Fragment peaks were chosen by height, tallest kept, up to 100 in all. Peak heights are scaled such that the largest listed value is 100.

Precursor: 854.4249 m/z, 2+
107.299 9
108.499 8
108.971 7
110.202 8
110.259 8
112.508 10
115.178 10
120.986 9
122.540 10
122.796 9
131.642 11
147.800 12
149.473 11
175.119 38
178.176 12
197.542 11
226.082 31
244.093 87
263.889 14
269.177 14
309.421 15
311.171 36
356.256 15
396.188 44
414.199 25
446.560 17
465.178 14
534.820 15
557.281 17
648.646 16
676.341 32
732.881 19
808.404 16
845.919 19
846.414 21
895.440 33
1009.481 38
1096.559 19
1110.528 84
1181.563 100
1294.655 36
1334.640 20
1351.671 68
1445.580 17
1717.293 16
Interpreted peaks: y1 +R = 175.119, y6 = 808.404, y7 +S = 895.440, y8 +N = 1009.481, y9 +T = 1110.528, y10 +A = 1181.563, y11 +L = 1294.655, y12 +G = 1351.671, y12++ = 676.341, y13++ +I = 732.881, b2 +EN = 244.093, b4 +IG = 414.199, y12-NH3 = 1334.640, b2-H2O = 226.082, b4-H2O = 396.188, precursor-NH3++ = 845.919, precursor-NH3++ M+1 = 846.414
Top hit: ENIGLATNSNNYNKR, confident
Molecular formula: C70H114N24O26
Monoisotopic mass: 1706.8336 Da
Precursor mass error: +1.0 ppm
Backbone bonds with an ion: 9 of 14
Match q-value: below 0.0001

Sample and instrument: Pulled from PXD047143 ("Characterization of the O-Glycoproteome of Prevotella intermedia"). Origin (species): Prevotella intermedia ATCC 25611 = DSM 20706. Experimental condition: strain: ATCC 25611. Protease for the digest: trypsin. The data come from Orbitrap Fusion Lumos.